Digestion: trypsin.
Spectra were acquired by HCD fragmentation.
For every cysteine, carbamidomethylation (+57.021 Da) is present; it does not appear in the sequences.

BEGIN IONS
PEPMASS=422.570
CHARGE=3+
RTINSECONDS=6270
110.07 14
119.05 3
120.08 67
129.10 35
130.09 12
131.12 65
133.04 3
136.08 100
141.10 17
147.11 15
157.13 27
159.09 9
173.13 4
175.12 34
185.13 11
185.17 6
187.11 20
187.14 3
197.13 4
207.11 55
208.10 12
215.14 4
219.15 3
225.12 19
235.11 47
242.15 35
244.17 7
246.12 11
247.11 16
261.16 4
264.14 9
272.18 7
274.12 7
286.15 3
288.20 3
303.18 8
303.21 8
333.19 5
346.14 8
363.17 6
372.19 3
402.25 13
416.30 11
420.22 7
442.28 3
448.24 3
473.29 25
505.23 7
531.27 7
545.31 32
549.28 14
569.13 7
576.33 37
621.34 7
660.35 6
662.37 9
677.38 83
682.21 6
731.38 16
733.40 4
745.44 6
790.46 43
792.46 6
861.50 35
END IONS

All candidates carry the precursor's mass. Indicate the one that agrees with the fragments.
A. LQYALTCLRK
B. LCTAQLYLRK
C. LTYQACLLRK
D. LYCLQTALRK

Answer: A
Compare the matched b and y ions: 8 for A, 4 for B, 4 for C and 4 for D.

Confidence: 0.90
Ions assigned: {"147.11": "y1", "303.21": "y2", "416.30": "y3", "576.33": "y4", "677.38": "y5", "790.46": "y6", "861.50": "y7", "242.15": "b2", "129.10": "y1-H2O", "130.09": "y1-NH3", "660.35": "y5-NH3", "225.12": "b2-NH3", "363.17": "internal QYA", "531.27": "internal TCLR", "133.04": "imm. C(cam)", "136.08": "imm. Y"}